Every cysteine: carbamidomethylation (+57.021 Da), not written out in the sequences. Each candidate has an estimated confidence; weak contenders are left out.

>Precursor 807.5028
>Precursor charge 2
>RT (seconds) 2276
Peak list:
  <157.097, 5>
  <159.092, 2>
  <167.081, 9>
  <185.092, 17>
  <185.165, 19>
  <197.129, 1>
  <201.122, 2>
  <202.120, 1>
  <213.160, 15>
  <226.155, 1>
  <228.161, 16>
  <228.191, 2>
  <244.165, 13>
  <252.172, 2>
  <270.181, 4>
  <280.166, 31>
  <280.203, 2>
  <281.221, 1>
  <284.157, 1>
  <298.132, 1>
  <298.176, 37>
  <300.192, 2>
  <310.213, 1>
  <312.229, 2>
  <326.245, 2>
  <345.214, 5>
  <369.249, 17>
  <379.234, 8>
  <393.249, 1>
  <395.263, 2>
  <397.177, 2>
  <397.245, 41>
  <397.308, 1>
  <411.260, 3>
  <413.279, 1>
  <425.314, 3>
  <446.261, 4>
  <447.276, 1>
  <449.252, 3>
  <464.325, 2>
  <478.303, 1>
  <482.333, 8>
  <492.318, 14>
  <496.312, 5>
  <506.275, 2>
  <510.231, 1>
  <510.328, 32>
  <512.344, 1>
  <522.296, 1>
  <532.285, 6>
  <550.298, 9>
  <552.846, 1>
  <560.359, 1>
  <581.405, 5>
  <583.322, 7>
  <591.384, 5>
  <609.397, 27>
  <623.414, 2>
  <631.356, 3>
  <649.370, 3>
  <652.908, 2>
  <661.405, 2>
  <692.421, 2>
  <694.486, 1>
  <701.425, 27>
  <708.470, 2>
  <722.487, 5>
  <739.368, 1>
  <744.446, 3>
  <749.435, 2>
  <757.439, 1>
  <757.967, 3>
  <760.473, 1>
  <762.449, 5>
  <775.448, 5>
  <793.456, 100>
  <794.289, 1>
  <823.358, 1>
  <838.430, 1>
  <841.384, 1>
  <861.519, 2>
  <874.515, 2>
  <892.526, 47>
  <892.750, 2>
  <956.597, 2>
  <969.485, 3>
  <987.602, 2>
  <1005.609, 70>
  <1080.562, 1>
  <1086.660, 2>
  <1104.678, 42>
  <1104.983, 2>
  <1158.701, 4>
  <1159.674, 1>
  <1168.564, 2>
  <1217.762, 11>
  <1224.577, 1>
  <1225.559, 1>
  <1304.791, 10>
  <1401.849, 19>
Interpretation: VLPSLVLVPLHTTPK
Assignment confidence: 0.99
Lower-ranked matches: none
Mods: none; Backbone bonds with an ion: 12 of 14; From protein: Deoxyribonuclease-1-like 1 (DNASE1L1, F6QK77); Residues: 186-200; Protein's organism: Equus caballus; Observed mass: 1612.991 Da; Cleavage: one end was not made by the enzyme
Peak annotations: 793.456 = y7 | 1005.609 = y9 | 892.526 = y8 | 1104.678 = y10 | 397.245 = b4 | 298.176 = internal-LPS | 510.328 = b5 | 280.166 = internal-LPS-H2O | 701.425 = y13 2+ | 609.397 = b6 | 185.165 = a2 | 1401.849 = y13 | 369.249 = a4 | 185.092 = internal-PS | 213.160 = b2 | 492.318 = b5-H2O | 244.165 = y2 | 1217.762 = y11 | 1304.791 = y12 | 550.298 = internal-PLHTT | 167.081 = internal-PS-H2O | 482.333 = a5 | 379.234 = b4-H2O | 583.322 = y5 | 157.097 = internal-PS-CO | 581.405 = a6 | 591.384 = b6-H2O | 775.448 = y7-H2O | 345.214 = y3 | 722.487 = b7 | 446.261 = y4 | 425.314 = internal-LVLV | 449.252 = internal-PLHT | 411.260 = internal-LPSL | 757.967 = y14 2+ | 987.602 = y9-H2O | 326.245 = internal-LVL | 312.229 = internal-VLV | 692.421 = y13-H2O 2+ | 300.192 = internal-SLV | 1086.660 = y10-H2O | 874.515 = y8-H2O | 201.122 = internal-SL | 694.486 = a7 | 226.155 = y2-H2O | 310.213 = b3 | 413.279 = internal-SLVL | 552.846 = y10 2+ | 197.129 = internal-VP

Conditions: organism=Equus caballus. Experimental condition: material: seminal plasma. Protein cleavage by trypsin. Precursors were fragmented using HCD; instrument: Q Exactive HF.